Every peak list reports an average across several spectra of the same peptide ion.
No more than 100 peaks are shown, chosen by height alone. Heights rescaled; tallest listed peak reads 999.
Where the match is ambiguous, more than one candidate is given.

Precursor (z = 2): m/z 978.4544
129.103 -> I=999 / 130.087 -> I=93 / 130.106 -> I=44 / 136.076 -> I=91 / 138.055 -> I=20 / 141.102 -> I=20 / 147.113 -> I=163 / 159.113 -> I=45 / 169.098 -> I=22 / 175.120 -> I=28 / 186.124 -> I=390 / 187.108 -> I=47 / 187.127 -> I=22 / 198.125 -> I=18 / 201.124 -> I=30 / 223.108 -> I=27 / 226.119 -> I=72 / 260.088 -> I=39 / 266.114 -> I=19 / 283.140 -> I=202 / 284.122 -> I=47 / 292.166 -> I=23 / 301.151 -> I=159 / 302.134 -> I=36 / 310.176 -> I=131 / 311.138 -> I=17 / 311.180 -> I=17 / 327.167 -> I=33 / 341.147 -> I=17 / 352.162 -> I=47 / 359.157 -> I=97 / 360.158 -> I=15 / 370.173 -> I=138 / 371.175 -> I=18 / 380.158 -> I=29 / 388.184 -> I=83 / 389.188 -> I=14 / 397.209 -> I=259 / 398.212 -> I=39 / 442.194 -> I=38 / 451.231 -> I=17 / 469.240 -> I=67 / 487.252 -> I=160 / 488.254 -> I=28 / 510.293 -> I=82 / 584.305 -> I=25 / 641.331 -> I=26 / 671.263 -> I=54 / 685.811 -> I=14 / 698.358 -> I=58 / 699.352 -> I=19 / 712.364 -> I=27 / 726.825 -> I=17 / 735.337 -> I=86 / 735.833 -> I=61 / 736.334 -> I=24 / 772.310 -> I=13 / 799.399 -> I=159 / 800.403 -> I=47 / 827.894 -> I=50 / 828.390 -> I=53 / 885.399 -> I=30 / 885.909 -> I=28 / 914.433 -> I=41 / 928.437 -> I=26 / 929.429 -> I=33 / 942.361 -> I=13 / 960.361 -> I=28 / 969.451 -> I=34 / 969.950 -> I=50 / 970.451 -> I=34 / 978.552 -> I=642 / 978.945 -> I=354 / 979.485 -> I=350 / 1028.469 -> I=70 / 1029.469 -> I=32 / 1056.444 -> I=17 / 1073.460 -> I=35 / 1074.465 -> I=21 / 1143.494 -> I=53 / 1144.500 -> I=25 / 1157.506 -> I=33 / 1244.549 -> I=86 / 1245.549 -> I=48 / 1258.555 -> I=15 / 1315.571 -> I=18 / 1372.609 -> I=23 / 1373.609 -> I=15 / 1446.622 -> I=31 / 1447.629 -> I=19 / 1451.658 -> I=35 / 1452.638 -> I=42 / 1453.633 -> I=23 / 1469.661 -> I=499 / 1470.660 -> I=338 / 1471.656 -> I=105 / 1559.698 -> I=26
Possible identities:
  VSDGKPQTDNDTGMISYK - 99%
Mods: none
Cleavages seen: 16 of 17
From protein: Uncharacterized lipoprotein YgdI (ygdI, P65292)
Protein positions: 36-53
Taxon: Escherichia coli
Residues whose order the peaks leave open: V1-S2
Marked peaks:
147.113: y1
310.176: y2
397.209: y3
510.293: y4
641.331: y5
698.358: y6
799.399: y7
914.433: y8
1028.469: y9
1143.494: y10
1244.549: y11
1372.609: y12
1469.661: y13
735.337: y13++
827.894: y15++
885.399: y16++
187.108: b2
302.134: b3
359.157: b4
487.252: b5
584.305: b6
712.364: b7
928.437: b9
1157.506: b11
1258.555: b12
1315.571: b13
1446.622: b14
1559.698: b15
129.103: y1-H2O
130.087: y1-NH3
292.166: y2-H2O
1451.658: y13-H2O
1452.638: y13-NH3
726.825: y13-NH3++
169.098: b2-H2O
284.122: b3-H2O
341.147: b4-H2O
469.240: b5-H2O
159.113: a2
969.451: parent-H2O++
969.950: parent-NH3++
186.124: int. GK
198.125: int. PQ-CO
201.124: int. IS
226.119: int. PQ
260.088: int. SDG
301.151: int. DGK
327.167: int. PQT
388.184: int. SDGK
389.188: int. GMIS
442.194: int. PQTD
671.263: int. PQTDND
136.076: Y immonium
130.106: y1-H2O isotope
187.127: int. GK isotope
311.180: y2 isotope
360.158: b4 isotope
398.212: y3 isotope
488.254: b5 isotope
699.352: y6 isotope
735.833: y13++ isotope
736.334: y13++ 2nd isotope
800.403: y7 isotope
828.390: y15++ isotope
885.909: y16++ isotope
970.451: parent-NH3++ isotope
1029.469: y9 isotope
1144.500: y10 isotope
1245.549: y11 isotope
1373.609: y12 isotope
1447.629: b14 isotope
1453.633: y13-NH3 isotope
1470.660: y13 isotope
1471.656: y13 2nd isotope

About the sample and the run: The origin of the sample is Escherichia coli. Which fragmentation method? HCD.